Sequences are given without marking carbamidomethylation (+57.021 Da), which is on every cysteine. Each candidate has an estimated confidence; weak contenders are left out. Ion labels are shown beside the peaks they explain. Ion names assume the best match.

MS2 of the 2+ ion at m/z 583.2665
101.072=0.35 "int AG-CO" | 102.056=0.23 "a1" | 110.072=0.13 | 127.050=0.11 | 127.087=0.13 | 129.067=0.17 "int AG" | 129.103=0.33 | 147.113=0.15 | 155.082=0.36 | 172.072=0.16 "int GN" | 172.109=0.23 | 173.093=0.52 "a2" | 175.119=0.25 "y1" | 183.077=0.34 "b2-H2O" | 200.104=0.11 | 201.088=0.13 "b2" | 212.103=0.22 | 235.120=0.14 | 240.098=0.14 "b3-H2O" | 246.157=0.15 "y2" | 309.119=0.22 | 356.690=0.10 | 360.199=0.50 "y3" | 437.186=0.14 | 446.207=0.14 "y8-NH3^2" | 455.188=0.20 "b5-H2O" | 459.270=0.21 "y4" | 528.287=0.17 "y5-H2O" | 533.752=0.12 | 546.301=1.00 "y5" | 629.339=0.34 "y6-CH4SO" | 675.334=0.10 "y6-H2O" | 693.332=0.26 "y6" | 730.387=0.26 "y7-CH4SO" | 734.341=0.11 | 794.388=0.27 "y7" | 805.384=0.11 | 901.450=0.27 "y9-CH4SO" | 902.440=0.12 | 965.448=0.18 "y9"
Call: EAGNTM[Oxidation]SVNAR (confidence 99%)
Modified residues: oxidation on M6
Elemental formula: C44H76N16O19S
Monoisotopic mass: 1164.5193 Da
Error: -0.8 ppm
Intensity explained: 69%
Bond coverage: 8 of 10
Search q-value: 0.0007
Source protein: Triosephosphate isomerase (D9Q98_009017, A0A9D4TH01)
Precursor neutral mass: 1164.518 Da
Order not shown by the fragments: E1-A2, G3-N4

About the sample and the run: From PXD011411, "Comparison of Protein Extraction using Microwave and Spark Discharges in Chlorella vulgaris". Organism of origin: Chlorella vulgaris. The protein sample was treated with trypsin for digestion. Instrument: Q Exactive, HCD.